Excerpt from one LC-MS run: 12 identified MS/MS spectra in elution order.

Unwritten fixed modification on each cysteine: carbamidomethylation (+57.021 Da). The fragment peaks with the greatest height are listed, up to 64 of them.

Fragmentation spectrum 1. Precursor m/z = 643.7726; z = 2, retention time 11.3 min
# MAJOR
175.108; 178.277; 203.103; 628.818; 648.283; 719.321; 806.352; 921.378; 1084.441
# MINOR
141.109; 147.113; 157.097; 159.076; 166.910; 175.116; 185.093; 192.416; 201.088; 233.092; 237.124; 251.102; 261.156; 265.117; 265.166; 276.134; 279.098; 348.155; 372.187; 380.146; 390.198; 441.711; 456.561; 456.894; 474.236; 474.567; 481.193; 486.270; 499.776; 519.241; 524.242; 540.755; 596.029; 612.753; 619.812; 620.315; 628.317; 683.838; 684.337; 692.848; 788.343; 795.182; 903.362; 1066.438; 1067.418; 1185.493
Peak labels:
y9: 1084.441
y8: 921.378
y7: 806.352
a2: 175.108
b2: 203.103
y6: 719.321
y5: 648.283
y4: 519.241
y2: 261.156
b3-H2O: 348.155
int. YD: 279.098
int. TY-CO: 237.124
b2-H2O: 185.093
b4: 481.193
y9-H2O: 1066.438
int. YD-CO: 251.102
y8-H2O: 903.362
y3: 390.198
y9-NH3: 1067.418
y10: 1185.493
y7-H2O: 788.343
int. SA: 159.076
y3-H2O: 372.187
int. AE: 201.088
y1: 147.113
int. TYD: 380.146
int. TY: 265.117
Call: TTYDSAEEENK (0.99)
PTMs: none
Precursor mass error: -0.3 ppm
Precursor neutral mass: 1285.531 Da
Order taken from the database: none

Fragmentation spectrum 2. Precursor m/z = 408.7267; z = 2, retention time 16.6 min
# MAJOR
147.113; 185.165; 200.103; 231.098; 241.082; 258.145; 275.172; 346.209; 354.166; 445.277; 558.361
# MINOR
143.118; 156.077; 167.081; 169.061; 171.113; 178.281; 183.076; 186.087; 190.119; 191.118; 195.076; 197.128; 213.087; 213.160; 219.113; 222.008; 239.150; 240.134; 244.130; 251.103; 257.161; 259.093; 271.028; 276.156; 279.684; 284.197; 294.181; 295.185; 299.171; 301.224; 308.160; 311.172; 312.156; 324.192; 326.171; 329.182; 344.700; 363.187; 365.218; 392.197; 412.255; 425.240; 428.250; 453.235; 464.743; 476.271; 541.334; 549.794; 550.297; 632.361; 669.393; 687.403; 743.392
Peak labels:
y3: 346.209
y4: 445.277
y5: 558.361
y1: 147.113
y2-NH3: 258.145
a2: 231.098
b3-H2O: 354.166
b2-H2O: 241.082
int. AQ: 200.103
y2: 275.172
int. LV-CO: 185.165
b2: 259.093
y2-H2O: 257.161
int. LV: 213.160
y3-NH3: 329.182
y6: 687.403
b4-H2O: 453.235
int. VAQ: 299.171
int. VA-CO: 143.118
y4-NH3: 428.250
int. VA: 171.113
y5 2+: 279.684
y6-H2O: 669.393
int. LVAQ: 412.255
y5-NH3: 541.334
int. LVA: 284.197
Call: EELVAQK (0.99)
PTMs: none
Precursor mass error: -0.0 ppm
Precursor neutral mass: 815.439 Da
Order taken from the database: none

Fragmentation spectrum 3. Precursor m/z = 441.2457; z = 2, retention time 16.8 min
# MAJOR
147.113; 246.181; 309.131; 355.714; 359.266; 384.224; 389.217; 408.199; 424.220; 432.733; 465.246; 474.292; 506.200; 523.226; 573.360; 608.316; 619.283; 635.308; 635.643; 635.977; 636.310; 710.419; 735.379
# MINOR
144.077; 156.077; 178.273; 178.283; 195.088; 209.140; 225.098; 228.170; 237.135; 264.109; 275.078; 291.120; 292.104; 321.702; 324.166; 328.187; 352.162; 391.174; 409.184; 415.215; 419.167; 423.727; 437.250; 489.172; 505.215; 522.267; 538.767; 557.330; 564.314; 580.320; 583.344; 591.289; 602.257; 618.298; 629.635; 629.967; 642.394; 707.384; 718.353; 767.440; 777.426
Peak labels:
y1: 147.113
b6: 636.310
b5: 523.226
y5: 573.360
y6 2+: 355.714
b3: 309.131
y7 2+: 384.224
y2: 246.181
b5-NH3: 506.200
parent-NH3 2+: 432.733
y4: 474.292
a6: 608.316
b6-NH3: 619.283
y6: 710.419
int. HVDI: 465.246
y3: 359.266
b7: 735.379
b4: 408.199
int. HVD: 352.162
b3-NH3: 292.104
int. HV: 237.135
int. GH: 195.088
b3-H2O: 291.120
y7: 767.440
int. VDI: 328.187
b5-H2O: 505.215
a7: 707.384
b4-NH3: 391.174
b7-NH3: 718.353
y2-H2O: 228.170
int. HV-CO: 209.140
b6-H2O: 618.298
int. GHVD: 409.184
a2: 144.077
Call: NGHVDIVK (0.99)
PTMs: none
Precursor mass error: +0.2 ppm
Precursor neutral mass: 880.477 Da
Order taken from the database: none

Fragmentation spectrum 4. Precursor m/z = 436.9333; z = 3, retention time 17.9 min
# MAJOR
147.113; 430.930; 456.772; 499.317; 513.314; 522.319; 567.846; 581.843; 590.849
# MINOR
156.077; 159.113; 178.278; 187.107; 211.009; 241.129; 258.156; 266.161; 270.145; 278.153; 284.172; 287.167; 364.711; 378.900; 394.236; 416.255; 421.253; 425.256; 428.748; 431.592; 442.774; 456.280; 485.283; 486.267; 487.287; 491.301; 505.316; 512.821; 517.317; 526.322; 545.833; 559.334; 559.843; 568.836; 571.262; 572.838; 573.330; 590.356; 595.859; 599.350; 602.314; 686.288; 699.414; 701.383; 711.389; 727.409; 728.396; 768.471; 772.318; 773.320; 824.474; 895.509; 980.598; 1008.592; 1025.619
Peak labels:
b10 2+: 581.843
parent-H2O 3+: 430.930
b9 2+: 513.314
y1: 147.113
b8 2+: 456.772
b9-NH3: 1008.592
b9: 1025.619
b6 2+: 364.711
b2-NH3: 241.129
y2-H2O: 266.161
b8-NH3: 895.509
y2: 284.172
y9 2+: 526.322
b10-NH3 2+: 573.330
y9-H2O 2+: 517.317
b6-NH3: 711.389
b7 2+: 421.253
b7-NH3: 824.474
b2: 258.156
b10-H2O 2+: 572.838
b4: 485.283
y10-NH3 2+: 595.859
Call: TRVQSRLALHK (0.99)
PTMs: none
Precursor mass error: -0.4 ppm
Precursor neutral mass: 1307.778 Da
Order taken from the database: T1-R2, V3-Q4, S5-R6

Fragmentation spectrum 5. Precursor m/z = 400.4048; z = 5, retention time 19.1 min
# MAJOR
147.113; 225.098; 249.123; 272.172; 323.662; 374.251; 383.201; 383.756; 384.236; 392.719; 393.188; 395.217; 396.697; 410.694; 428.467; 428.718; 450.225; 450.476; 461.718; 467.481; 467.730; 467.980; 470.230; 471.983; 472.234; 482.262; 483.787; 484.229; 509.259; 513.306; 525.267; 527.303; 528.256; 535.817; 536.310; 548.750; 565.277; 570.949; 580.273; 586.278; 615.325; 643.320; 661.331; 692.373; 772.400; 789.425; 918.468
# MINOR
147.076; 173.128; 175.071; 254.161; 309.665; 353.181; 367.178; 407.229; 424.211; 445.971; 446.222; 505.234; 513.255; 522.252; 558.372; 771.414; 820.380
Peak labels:
y6: 789.425
y6 2+: 395.217
y13 3+: 570.949
y12 3+: 525.267
y1: 147.113
int. SHQR: 509.259
int. PER: 383.201
y6-NH3: 772.400
y7: 918.468
y5: 692.373
int. PERPY: 643.320
y2-NH3 2+: 147.076
a2: 173.128
y3: 407.229
y6-H2O: 771.414
Call: LSSHQRSHFEPERPYK (0.90)
PTMs: none
Precursor mass error: +0.4 ppm
Precursor neutral mass: 1996.988 Da
Order taken from the database: L1-S3, Q5-F9, E12-R13, P14-Y15

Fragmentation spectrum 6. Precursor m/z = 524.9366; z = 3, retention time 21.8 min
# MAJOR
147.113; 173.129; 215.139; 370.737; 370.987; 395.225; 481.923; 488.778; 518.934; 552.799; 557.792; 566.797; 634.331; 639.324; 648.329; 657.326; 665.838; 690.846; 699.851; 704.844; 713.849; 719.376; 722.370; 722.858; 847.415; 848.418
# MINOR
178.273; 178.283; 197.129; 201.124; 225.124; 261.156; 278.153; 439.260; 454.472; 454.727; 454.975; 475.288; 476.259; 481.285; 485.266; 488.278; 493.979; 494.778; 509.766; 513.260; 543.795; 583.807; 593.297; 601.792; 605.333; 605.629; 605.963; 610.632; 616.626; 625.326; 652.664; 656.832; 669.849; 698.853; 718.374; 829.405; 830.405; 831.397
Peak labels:
b12 2+: 713.849
b11 2+: 648.329
parent-H2O 3+: 518.934
y11 2+: 665.838
y11-NH3 2+: 657.326
y1: 147.113
b10 2+: 566.797
a2: 215.139
y12 3+: 481.923
b12-H2O 2+: 704.844
b11-H2O 2+: 639.324
b10-H2O 2+: 557.792
b9-H2O 2+: 476.259
y2: 278.153
y11-H2O 2+: 656.832
y9-NH3 2+: 593.297
b2-H2O: 225.124
b9 2+: 485.266
Call: ELGAARRSQYYMK (0.98)
PTMs: none
Precursor mass error: +0.1 ppm
Precursor neutral mass: 1571.788 Da
Order taken from the database: G3-Q9

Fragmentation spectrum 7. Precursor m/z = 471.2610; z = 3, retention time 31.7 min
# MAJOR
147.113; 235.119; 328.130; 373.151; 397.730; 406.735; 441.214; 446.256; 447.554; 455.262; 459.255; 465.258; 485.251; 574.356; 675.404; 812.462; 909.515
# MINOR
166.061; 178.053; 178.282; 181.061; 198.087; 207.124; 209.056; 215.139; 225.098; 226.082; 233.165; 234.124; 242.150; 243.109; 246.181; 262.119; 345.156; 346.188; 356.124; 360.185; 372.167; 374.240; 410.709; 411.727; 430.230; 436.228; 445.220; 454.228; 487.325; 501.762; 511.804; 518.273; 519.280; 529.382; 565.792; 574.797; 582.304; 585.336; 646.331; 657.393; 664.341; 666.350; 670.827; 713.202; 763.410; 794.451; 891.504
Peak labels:
y8 2+: 455.262
y6: 675.404
y8-H2O 2+: 446.256
y7 2+: 406.735
int. PH: 235.119
y8: 909.515
y7-H2O 2+: 397.730
y5: 574.356
b3-NH3: 373.151
parent-H2O 3+: 465.258
y1: 147.113
b4-H2O: 485.251
y7: 812.462
b2-NH3: 226.082
int. PHTSLQ: 664.341
y2: 246.181
y6-H2O: 657.393
b3-H2O: 372.167
y9 2+: 511.804
b5-H2O: 582.304
b2-H2O: 225.098
int. PH-CO: 207.124
int. NF: 262.119
b6-H2O 2+: 360.185
int. NF-CO: 234.124
y4: 487.325
b10-H2O 2+: 574.797
int. TSLQ: 430.230
b8-H2O 2+: 454.228
y3: 374.240
y7-H2O: 794.451
b2: 243.109
b7-H2O 2+: 410.709
y10 2+: 585.336
int. LQ: 242.150
y8-H2O: 891.504
Call: QNFIPHTSLQVK (0.99)
PTMs: none
Precursor mass error: -0.6 ppm
Precursor neutral mass: 1410.761 Da
Order taken from the database: Q1-N2

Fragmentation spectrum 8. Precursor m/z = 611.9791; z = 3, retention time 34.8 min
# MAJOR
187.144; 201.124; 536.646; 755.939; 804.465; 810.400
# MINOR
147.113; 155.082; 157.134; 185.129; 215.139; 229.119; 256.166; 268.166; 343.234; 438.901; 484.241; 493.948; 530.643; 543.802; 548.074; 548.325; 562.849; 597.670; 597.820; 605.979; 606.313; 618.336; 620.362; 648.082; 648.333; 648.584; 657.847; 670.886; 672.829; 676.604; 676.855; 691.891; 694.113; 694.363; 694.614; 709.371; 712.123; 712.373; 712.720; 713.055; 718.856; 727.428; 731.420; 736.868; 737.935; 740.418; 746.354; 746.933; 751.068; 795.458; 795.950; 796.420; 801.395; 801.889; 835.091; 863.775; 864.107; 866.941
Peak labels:
y12 2+: 810.400
a2: 187.144
y12-NH3 2+: 801.889
y4: 618.336
b2: 215.139
y1: 147.113
y5: 731.420
y12-H2O 2+: 801.395
y13 2+: 866.941
parent-H2O 3+ 13C: 606.313
y10 2+: 709.371
parent-H2O 3+: 605.979
Call: TISDRWESQLWREK (0.90)
PTMs: none
Precursor mass error: -0.8 ppm
Precursor neutral mass: 1832.915 Da
Order taken from the database: S3-D4, R5-Q9, W11-E13

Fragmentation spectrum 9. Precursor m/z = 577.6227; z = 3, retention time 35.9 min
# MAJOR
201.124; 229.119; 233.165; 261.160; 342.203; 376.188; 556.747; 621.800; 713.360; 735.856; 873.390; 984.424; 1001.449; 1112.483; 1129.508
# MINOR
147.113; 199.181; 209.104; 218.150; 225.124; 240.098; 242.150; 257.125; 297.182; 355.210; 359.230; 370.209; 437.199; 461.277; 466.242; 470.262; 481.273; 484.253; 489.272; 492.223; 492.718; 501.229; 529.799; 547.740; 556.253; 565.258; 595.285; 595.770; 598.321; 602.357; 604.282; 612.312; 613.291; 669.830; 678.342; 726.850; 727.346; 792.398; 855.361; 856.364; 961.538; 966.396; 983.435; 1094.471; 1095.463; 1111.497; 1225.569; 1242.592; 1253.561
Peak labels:
a2: 233.165
y12 2+: 735.856
y8: 1001.449
y7: 873.390
int. ID: 229.119
y9-NH3 2+: 556.747
y10 2+: 621.800
y2-NH3: 201.124
y9: 1129.508
y6: 713.360
b3: 376.188
int. IDL: 342.203
y8-NH3: 984.424
y9-NH3: 1112.483
b2: 261.160
y9-H2O 2+: 556.253
y3: 355.210
int. LQ: 242.150
y9 2+: 565.258
y11 2+: 678.342
y2: 218.150
y4: 484.253
y12-NH3 2+: 727.346
b4: 489.272
y5: 612.312
y13 2+: 792.398
y10: 1242.592
y8-NH3 2+: 492.718
y8-H2O: 983.435
int. DLLQ: 470.262
int. QQ: 257.125
y1: 147.113
a4: 461.277
y8-H2O 2+: 492.223
y9-H2O: 1111.497
b5: 602.357
y7-NH3: 856.364
y5-NH3: 595.285
y8 2+: 501.229
y12-H2O 2+: 726.850
y10-NH3 2+: 613.291
int. LQQ: 370.209
y4-H2O: 466.242
y11-NH3 2+: 669.830
y10-NH3: 1225.569
int. HA: 209.104
y7 2+: 437.199
Call: FIDLLQQCTQEHAK (0.99)
PTMs: only the fixed ones
Precursor mass error: +0.3 ppm
Precursor neutral mass: 1729.846 Da
Order taken from the database: none

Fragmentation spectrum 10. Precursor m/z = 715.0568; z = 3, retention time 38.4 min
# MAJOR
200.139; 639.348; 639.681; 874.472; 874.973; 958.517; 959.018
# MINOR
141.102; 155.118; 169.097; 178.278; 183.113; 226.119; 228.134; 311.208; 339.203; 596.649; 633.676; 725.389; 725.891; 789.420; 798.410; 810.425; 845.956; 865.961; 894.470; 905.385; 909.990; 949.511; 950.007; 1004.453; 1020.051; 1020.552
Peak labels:
y17 2+ 13C: 959.018
y17 2+: 958.517
y17 3+ 13C: 639.681
y17 3+: 639.348
a2: 200.139
y15 2+ 13C: 874.973
y15 2+: 874.472
y16 2+: 909.990
y13 2+: 789.420
y17-NH3 2+: 950.007
b2: 228.134
y12 2+ 13C: 725.891
y12 2+: 725.389
y14 2+: 845.956
y3 2+: 183.113
int. PAG: 226.119
int. IPAG: 339.203
y15-NH3 2+: 865.961
y17-H2O 2+: 949.511
Call: NIPAGLQSMNQALQRRFAK (0.90)
PTMs: none
Precursor mass error: +0.3 ppm
Precursor neutral mass: 2142.149 Da
Order taken from the database: N1-I2, S8-R16, F17-K19

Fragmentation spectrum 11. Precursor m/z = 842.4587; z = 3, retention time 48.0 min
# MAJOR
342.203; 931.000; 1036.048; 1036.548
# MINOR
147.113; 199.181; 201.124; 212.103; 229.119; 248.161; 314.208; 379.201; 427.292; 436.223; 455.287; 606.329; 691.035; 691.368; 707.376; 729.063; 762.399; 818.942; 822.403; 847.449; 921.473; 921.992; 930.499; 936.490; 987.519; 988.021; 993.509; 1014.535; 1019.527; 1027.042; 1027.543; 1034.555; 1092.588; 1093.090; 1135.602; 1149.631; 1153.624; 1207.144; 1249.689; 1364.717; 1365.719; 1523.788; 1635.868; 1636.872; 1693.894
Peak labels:
b3: 342.203
y19 2+: 1036.048
b2: 229.119
y7: 707.376
y17 2+: 930.499
y19-NH3 2+: 1027.543
y4: 436.223
y8: 822.403
int. PN: 212.103
a2: 201.124
y9: 921.473
a4: 427.292
a3: 314.208
b4: 455.287
y2: 248.161
y11: 1135.602
y6: 606.329
y20 2+: 1092.588
y19-H2O 2+: 1027.042
y10: 1034.555
y18 2+: 987.519
y1: 147.113
y17-NH3 2+: 921.992
y3: 379.201
Call: IDIIPNPQERTLTLVDTGIGMTK (0.99)
PTMs: none
Precursor mass error: -1.1 ppm
Precursor neutral mass: 2524.354 Da
Order taken from the database: I1-D2, P7-L12, G18-I19

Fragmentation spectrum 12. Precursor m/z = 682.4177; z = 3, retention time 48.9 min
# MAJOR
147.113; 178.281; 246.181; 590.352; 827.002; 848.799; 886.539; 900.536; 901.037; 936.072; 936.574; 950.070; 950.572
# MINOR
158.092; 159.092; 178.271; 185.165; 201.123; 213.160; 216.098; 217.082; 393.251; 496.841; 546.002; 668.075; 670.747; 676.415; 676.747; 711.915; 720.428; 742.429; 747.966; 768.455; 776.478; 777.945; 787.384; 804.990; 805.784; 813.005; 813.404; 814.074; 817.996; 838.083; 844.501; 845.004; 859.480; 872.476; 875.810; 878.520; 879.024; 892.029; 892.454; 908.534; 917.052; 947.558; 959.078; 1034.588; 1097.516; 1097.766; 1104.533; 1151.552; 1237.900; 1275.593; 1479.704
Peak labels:
b15 2+ 13C: 901.037
b16 2+ 13C: 950.572
b15 2+: 900.536
b16 2+: 950.070
y1: 147.113
b14 2+: 827.002
y2: 246.181
parent-NH3 3+: 676.747
b14-H2O 2+: 817.996
b13 2+: 776.478
y15-NH3 2+: 908.534
a2: 185.165
parent-H2O 3+: 676.415
y15 2+: 917.052
y14-NH3 2+ 13C: 845.004
b8 2+: 496.841
y14-NH3 2+: 844.501
b15-NH3 2+: 892.029
b2: 213.160
y3: 393.251
b12 2+: 747.966
Call: VLQLLRLRQIFNGTFVK (0.90)
PTMs: none
Precursor mass error: +0.2 ppm
Precursor neutral mass: 2044.231 Da
Order taken from the database: V1-L2, Q3-R8, Q9-N12

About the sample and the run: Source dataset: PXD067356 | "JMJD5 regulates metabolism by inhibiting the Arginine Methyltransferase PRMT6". Organisms in this study: Homo sapiens and Mus musculus. Experimental condition: genotype: JMJD5 catalytically dead mutant. Enzyme used for proteolysis: trypsin. Tandem mass spectra were obtained on Orbitrap Fusion Lumos by means of HCD fragmentation.